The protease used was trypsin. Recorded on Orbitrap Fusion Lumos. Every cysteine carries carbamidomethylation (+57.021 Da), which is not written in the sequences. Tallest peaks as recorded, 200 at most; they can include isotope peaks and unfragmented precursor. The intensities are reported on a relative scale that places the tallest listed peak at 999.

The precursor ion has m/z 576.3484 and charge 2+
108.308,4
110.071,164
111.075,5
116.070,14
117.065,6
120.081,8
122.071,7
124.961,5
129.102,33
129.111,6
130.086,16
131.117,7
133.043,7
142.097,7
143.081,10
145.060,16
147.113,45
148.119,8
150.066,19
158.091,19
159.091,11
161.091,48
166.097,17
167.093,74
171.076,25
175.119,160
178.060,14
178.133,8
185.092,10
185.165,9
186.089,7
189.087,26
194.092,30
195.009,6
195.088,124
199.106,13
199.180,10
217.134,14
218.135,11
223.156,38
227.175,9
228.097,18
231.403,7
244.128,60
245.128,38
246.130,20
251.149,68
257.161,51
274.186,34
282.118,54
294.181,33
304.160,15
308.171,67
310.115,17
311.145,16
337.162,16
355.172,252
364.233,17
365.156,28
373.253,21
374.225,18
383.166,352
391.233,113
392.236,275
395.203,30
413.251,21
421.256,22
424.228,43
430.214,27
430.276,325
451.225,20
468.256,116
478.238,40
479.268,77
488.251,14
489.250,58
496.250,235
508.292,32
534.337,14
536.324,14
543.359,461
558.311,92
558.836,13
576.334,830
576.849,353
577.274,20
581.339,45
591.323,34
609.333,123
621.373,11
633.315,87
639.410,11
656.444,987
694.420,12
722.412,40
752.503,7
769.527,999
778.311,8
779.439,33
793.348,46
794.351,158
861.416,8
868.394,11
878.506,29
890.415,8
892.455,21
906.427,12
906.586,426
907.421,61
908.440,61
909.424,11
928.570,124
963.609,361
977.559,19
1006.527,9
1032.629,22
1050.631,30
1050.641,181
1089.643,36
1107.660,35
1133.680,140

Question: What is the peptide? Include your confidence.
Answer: TSGHLLLGVVR
Assignment confidence: 99%

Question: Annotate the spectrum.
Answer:
- 110.071: Imm-H
- 111.075: Imm-H 13C
- 117.065: internal-SG-CO
- 145.060: internal-SG
- 158.091: y1-NH3
- 161.091: a2
- 167.093: internal-GH-CO
- 171.076: b2-H2O
- 175.119: y1
- 189.087: b2
- 195.088: internal-GH
- 199.180: internal-LL-CO
- 223.156: internal-HL-CO
- 227.175: internal-LL
- 228.097: b3-H2O
- 251.149: internal-HL
- 257.161: y2-NH3
- 274.186: y2
- 282.118: internal-SGH
- 308.171: internal-GHL
- 355.172: a4
- 364.233: internal-HLL
- 365.156: b4-H2O
- 373.253: y3
- 383.166: b4
- 395.203: internal-SGHL
- 413.251: y4-NH3
- 421.256: internal-GHLL
- 430.276: y4
- 468.256: a5
- 478.238: b5-H2O
- 496.250: b5
- 543.359: y5
- 581.339: a6
- 591.323: b6-H2O
- 609.333: b6
- 656.444: y6
- 694.420: a7
- 722.412: b7
- 752.503: y7-NH3
- 769.527: y7
- 779.439: b8
- 878.506: b9
- 906.586: y8
- 963.609: y9
- 1032.629: y10-H2O
- 1050.641: y10

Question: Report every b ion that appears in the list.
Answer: b2, b4, b5, b6, b7, b8 and b9.